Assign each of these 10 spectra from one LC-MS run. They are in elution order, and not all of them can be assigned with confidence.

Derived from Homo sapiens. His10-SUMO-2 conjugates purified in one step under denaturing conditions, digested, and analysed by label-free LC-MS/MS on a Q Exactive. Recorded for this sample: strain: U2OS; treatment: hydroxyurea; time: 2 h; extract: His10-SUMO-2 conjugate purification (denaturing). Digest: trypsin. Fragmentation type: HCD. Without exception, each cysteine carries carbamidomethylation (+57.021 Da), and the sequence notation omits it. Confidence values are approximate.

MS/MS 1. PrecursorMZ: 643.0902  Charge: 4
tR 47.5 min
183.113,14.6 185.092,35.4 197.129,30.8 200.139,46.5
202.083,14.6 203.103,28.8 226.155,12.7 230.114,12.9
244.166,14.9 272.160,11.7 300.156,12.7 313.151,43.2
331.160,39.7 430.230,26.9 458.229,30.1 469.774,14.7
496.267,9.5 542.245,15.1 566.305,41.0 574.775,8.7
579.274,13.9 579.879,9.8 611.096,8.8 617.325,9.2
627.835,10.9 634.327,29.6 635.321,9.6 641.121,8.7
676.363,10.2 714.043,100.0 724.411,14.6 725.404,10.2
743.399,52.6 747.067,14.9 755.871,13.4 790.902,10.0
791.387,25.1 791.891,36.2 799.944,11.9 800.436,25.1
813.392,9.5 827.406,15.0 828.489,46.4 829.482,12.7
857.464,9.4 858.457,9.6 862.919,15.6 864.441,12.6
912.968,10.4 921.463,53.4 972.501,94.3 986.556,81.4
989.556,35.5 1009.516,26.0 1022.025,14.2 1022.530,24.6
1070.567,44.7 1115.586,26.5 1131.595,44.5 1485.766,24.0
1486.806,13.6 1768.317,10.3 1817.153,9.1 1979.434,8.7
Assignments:
mz,ion
676.36,y6
864.44,y8
921.46,y9
1131.60,y11
566.31,y11^2
743.40,y14^2
799.94,y15^2
857.46,y16^2
972.50,y18^2
1022.03,y19^2
1070.57,y20^2
714.04,y20^3
747.07,y21^3
203.10,b2
331.16,b3
430.23,b4
912.97,y17-18^2
185.09,b2-18
313.15,b3-18
197.13,int(VP)
200.14,int(AK)
202.08,int(NS)
226.16,int(PK)
230.11,int(TQ)
542.25,int(PVTED)
1022.53,y19^2 iso1
Proposed sequence: TTQVPVTEDLPKEPLGSTNSEAKK [secure, 99%]
Calculated monoisotopic mass: 2568.3283 Da | From protein: PR domain zinc finger protein 2 (PRDM2, Q13029) | Position in protein: 615-638 | Organism: Homo sapiens | Stretches of unproven order: T7-E8, P11-E13, P14-L15, S17-T18, N19-K24

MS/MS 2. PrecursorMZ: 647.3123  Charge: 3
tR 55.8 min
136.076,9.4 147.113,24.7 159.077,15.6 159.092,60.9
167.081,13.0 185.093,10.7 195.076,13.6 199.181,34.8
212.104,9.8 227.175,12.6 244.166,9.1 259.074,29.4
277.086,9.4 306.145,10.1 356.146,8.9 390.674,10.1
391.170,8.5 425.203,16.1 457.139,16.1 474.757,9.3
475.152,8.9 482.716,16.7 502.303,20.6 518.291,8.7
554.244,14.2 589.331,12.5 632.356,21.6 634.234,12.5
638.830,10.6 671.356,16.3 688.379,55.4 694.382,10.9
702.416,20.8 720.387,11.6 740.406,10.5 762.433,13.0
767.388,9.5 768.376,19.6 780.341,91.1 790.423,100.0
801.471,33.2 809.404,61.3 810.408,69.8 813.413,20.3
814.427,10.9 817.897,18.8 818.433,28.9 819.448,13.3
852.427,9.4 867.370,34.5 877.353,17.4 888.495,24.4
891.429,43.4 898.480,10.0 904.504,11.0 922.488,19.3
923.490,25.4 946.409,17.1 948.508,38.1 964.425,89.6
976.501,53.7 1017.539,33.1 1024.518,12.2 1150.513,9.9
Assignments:
mz,ion
147.11,y1
425.20,y3
554.24,y4
780.34,y6
390.67,y6^2
867.37,y7
964.43,y8
482.72,y8^2
1150.51,y9
817.90,y13^2
891.43,y14^2
159.08,b2
306.15,b3
790.42,b7
976.50,b8
946.41,y8-18
948.51,a8
167.08,int(PS-18)
185.09,int(PS)
356.15,int(PEE)
634.23,int(PEEYD)
136.08,immonium Y
159.09,immonium W
Proposed sequence: SAFVRTQWPSPEEYDK [secure, 99%]
Calculated monoisotopic mass: 1938.9112 Da | From protein: Zinc fingers and homeoboxes protein 1 (ZHX1, Q9UKY1) | Position in protein: 677-692 | Organism: Homo sapiens | Stretches of unproven order: S1-A2, V4-Q7, P11-E12, Y14-D15

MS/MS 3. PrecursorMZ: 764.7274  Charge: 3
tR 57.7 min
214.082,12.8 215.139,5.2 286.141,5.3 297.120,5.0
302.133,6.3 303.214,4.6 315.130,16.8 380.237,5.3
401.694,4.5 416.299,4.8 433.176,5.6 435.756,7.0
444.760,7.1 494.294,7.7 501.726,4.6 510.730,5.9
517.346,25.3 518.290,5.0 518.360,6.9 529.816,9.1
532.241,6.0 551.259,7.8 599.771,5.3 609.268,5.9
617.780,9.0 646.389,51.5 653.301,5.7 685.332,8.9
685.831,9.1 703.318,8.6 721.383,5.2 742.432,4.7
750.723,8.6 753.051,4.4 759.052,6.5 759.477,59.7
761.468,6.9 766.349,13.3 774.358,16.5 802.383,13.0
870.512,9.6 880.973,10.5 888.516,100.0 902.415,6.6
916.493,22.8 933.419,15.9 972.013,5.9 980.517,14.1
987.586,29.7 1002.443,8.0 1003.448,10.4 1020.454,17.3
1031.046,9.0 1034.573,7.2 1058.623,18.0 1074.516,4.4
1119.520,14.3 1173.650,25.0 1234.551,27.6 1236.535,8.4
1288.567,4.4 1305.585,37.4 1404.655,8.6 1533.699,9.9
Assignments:
mz,ion
303.21,y2
416.30,y3
517.35,y4
646.39,y5
759.48,y6
380.24,y6^2
888.52,y7
444.76,y7^2
987.59,y8
494.29,y8^2
1058.62,y9
529.82,y9^2
1173.65,y10
880.97,y15^2
916.49,y16^2
980.52,y17^2
1031.05,y18^2
721.38,y19^3
532.24,b5
802.38,b7
401.69,b7^2
933.42,b8
1020.45,b9
510.73,b9^2
1119.52,b10
1234.55,b11
617.78,b11^2
1305.59,b12
653.30,b12^2
1404.66,b13
1533.70,b14
870.51,y7-18
435.76,y7-18^2
972.01,y17-17^2
214.08,b2-18
315.13,b3-18
1002.44,b9-18
501.73,b9-18^2
551.26,b10-18^2
609.27,b11-17^2
1288.57,b12-17
759.05,parent-17^3
215.14,int(TL)
286.14,int(VDA)
302.13,int(SVD)
433.18,int(MSVD)
Proposed sequence: (carb)-STTQANRMSVDAVEIETLRK [secure, 99%]
Calculated monoisotopic mass: 2291.1540 Da | From protein: General transcription factor II-I (GTF2I, P78347) | Position in protein: 95-114 | Organism: Homo sapiens | Stretches of unproven order: N6-R7, R19-K20

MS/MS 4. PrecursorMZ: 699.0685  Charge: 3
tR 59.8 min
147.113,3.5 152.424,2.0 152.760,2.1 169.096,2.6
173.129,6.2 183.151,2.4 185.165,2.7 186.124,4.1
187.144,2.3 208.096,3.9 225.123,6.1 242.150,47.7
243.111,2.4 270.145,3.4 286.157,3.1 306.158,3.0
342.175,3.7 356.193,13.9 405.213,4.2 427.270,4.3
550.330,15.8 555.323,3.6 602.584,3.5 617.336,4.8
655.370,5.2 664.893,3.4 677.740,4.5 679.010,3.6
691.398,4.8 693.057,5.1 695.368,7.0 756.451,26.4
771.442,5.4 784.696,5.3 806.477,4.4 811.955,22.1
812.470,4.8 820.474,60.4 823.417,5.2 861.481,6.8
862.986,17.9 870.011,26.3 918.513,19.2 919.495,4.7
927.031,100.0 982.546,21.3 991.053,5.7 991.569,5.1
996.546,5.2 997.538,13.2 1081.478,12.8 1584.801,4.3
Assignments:
mz,ion
147.11,y1
550.33,y8^2
756.45,y12^2
820.47,y13^2
870.01,y14^2
927.03,y15^2
991.05,y16^2
242.15,b2
356.19,b3
806.48,y6-17
691.40,y11-17^2
811.96,y13-17^2
918.51,y15-17^2
982.55,y16-17^2
225.12,b2-17
693.06,parent-17^3
243.11,int(QN)
342.18,int(QNV)
Proposed sequence: LQNVQIALDYLRHRQVK with an M+1 precursor [probable, 90%]
Calculated monoisotopic mass: 2093.1858 Da | From protein: Plectin (PLEC, Q15149) | Position in protein: 237-253 | Organism: Homo sapiens | Stretches of unproven order: I6-D9, Y10-V16

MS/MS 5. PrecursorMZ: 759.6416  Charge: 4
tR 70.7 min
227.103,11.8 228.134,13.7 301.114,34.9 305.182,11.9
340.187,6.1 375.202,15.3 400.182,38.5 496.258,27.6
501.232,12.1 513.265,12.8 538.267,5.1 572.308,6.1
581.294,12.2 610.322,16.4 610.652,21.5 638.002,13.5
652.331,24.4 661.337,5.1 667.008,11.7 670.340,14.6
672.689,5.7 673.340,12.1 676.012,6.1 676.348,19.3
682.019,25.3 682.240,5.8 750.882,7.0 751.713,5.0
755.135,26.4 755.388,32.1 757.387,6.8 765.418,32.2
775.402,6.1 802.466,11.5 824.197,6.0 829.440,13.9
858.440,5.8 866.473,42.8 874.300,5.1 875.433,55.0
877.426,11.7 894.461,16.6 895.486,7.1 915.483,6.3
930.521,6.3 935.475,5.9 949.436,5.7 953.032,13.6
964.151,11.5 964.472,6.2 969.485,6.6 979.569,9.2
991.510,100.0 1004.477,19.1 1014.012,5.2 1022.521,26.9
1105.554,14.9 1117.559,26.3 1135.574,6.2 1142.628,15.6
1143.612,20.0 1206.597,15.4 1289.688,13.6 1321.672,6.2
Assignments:
mz,ion
305.18,y3
581.29,y5
652.33,y6
765.42,y7
894.46,y8
991.51,y9
496.26,y9^2
1105.55,y10
1206.60,y11
969.49,y26^3
829.44,b14^2
572.31,b15^3
610.32,b16^3
1022.52,b18^2
682.02,b18^3
1135.57,b20^2
757.39,b20^3
877.43,y8-17
1014.01,b18-17^2
755.14,parent-17^4
301.11,int(ADN)
340.19,int(PEL)
400.18,int(ADNV)
610.65,b16^3 iso1
755.39,parent-17^4 iso1
Proposed sequence: KADNVVNIARYLYHGNTNPELAFESAK with an M+1 precursor [probable, 90%]
Calculated monoisotopic mass: 3033.5308 Da | From protein: Nuclear pore complex protein Nup205 (NUP205, Q92621) | Position in protein: 892-918 | Organism: Homo sapiens | Stretches of unproven order: A2-H14, F23-E24, S25-K27

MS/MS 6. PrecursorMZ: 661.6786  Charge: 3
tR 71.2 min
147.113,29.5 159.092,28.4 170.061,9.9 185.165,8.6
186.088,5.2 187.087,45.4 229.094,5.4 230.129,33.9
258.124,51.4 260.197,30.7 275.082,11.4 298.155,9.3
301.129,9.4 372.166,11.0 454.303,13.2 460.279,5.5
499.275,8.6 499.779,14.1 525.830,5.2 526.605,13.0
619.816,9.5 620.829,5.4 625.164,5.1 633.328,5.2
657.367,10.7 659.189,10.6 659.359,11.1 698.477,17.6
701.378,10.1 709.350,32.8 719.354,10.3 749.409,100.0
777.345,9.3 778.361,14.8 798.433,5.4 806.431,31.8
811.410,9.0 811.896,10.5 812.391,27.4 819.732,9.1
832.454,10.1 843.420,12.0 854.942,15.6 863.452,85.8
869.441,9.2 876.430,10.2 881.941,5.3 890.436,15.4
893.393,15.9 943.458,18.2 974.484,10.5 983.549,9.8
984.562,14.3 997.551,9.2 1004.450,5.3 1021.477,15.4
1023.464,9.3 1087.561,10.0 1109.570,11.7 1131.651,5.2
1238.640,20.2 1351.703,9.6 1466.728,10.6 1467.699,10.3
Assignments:
mz,ion
147.11,y1
260.20,y2
460.28,y4
832.45,y7
657.37,y11^2
749.41,y13^2
806.43,y14^2
863.45,y15^2
258.12,b2
372.17,b3
854.94,y15-17^2
230.13,a2
229.09,int(NN)
301.13,int(WN)
159.09,immonium W
Proposed sequence: AWNNPSPRVECVLAELK [secure, 99%]
Calculated monoisotopic mass: 1982.0044 Da | From protein: Ribosomal biogenesis protein LAS1L (LAS1L, Q9Y4W2) | Position in protein: 296-312 | Organism: Homo sapiens | Stretches of unproven order: A1-W2, P5-S6, P7-E10, C11-L13, A14-E15

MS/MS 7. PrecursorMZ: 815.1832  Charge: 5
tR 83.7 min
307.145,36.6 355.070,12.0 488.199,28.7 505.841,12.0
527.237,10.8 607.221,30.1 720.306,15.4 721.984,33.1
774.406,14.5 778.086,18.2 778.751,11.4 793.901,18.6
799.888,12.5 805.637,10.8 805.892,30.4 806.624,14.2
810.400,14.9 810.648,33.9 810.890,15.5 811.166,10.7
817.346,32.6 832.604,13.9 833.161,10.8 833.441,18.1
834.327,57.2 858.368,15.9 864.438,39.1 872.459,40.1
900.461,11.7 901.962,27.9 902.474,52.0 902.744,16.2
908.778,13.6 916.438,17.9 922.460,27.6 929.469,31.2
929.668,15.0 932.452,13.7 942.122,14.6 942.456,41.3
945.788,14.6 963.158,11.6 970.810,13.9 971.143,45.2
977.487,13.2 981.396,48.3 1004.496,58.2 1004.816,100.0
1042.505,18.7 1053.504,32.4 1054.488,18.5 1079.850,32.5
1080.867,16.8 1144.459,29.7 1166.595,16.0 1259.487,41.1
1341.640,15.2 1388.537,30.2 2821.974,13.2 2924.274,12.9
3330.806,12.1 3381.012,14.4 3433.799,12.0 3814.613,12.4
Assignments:
mz,ion
307.15,y2
916.44,y7
1053.50,y8
1166.60,y9
778.09,y19^3
970.81,y24^3
1004.50,y25^3
1079.85,y27^3
607.22,b5
720.31,b6
1144.46,b10-17
971.14,y24^3 iso1
Proposed sequence: MSMQELNPETSTDCDARQISLQQQLIHVMEHICK with an M+1 precursor [uncertain, 55%] / MSMQELN(deam)PETSTDCDARQISLQQQLIHVMEHICK [outside chance, 15%] / MSMQELNPETSTDCDARQISLQQ(deam)QLIHVMEHICK [outside chance, 5%] / anything else [outside chance, 25%]

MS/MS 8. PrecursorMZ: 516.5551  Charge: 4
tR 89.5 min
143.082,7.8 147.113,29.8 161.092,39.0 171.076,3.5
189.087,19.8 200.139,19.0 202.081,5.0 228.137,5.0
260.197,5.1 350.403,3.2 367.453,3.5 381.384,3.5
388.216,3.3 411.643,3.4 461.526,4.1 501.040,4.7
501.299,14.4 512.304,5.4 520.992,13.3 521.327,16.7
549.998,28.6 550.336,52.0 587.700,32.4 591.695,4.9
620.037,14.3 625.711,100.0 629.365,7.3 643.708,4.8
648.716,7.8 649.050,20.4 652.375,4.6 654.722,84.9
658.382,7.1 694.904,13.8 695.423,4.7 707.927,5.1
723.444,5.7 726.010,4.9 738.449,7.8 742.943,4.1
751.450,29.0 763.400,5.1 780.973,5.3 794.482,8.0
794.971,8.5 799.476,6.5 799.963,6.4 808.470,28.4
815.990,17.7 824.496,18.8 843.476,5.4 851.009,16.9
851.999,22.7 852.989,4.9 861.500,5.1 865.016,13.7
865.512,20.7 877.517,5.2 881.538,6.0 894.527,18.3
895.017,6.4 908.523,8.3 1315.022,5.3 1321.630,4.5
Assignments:
mz,ion
147.11,y1
260.20,y2
780.97,y13^2
520.99,y13^3
824.50,y14^2
550.00,y14^3
587.70,y15^3
625.71,y16^3
654.72,y17^3
189.09,b2
794.97,b14^2
815.99,y14-17^2
171.08,b2-18
161.09,a2
512.30,parent-17^4
200.14,int(NL-28)
202.08,int(SN)
228.14,int(NL)
521.33,y13^3 iso1
550.34,y14^3 iso1
Proposed sequence: TSNLSVLRTALRYIQSLK [secure, 99%]
Calculated monoisotopic mass: 2062.1899 Da | From protein: Max-binding protein MNT (MNT, Q99583) | Position in protein: 255-272 | Organism: Homo sapiens | Stretches of unproven order: V6-I14, Q15-S16

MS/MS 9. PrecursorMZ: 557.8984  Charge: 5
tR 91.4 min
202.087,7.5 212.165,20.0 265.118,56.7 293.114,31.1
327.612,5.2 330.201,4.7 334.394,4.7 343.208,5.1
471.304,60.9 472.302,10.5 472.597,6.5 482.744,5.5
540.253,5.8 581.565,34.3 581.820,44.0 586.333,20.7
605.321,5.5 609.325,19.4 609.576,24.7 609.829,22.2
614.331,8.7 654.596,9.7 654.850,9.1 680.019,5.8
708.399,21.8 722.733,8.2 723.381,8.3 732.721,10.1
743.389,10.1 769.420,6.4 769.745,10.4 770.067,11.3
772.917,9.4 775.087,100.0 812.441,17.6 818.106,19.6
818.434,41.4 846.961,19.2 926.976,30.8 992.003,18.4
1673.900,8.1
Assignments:
mz,ion
471.30,y4
586.33,y5
723.38,y6
708.40,y11^2
472.60,y11^3
772.92,y12^2
775.09,y19^3
818.11,y20^3
1673.90,y13-18
818.43,y20^3 iso1
Proposed sequence: GLYEGTGRLFFEFYRLLHDARPK [probable, 90%]
Calculated monoisotopic mass: 2784.4500 Da | From protein: DNA (cytosine-5)-methyltransferase 3A (DNMT3A, Q9Y6K1) | Position in protein: 722-744 | Organism: Homo sapiens | Stretches of unproven order: G1-Y3, G5-F11, F13-L17, A20-K23

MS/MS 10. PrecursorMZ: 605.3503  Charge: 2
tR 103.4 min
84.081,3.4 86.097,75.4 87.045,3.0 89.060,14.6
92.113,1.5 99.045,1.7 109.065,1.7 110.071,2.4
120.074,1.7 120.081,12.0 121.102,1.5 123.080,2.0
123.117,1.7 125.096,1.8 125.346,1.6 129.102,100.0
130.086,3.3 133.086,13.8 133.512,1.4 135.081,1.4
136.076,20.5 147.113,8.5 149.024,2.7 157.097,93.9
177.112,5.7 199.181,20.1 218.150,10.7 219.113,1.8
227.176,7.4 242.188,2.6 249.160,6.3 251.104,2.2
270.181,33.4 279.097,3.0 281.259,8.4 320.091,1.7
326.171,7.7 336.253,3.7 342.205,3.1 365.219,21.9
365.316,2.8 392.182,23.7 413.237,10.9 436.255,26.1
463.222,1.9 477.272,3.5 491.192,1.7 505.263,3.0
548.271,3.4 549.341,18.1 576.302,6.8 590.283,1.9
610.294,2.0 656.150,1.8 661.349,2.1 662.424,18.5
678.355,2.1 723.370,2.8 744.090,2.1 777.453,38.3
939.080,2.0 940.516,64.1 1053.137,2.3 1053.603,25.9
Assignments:
mz,ion
147.11,y1
218.15,y2
365.22,y3
436.26,y4
549.34,y5
662.42,y6
777.45,y7
940.52,y8
1053.60,y9
157.10,b1
270.18,b2
548.27,b4
661.35,b5
130.09,y1-17
129.10,a1
242.19,a2
199.18,int(IL-28)
219.11,int(AF)
227.18,int(IL)
251.10,int(YD-28)
279.10,int(YD)
342.21,int(DIL)
392.18,int(LYD)
413.24,int(DILA)
505.26,int(LYDI)
84.08,immonium K-17
86.10,immonium L/I
120.08,immonium F
136.08,immonium Y
Proposed sequence: (carb)-ILYDILAFAK [secure, 99%]
Calculated monoisotopic mass: 1208.6805 Da | From protein: DnaJ homolog subfamily C member 10 (DNAJC10, Q8IXB1) | Position in protein: 439-448 | Organism: Homo sapiens | Stretches of unproven order: none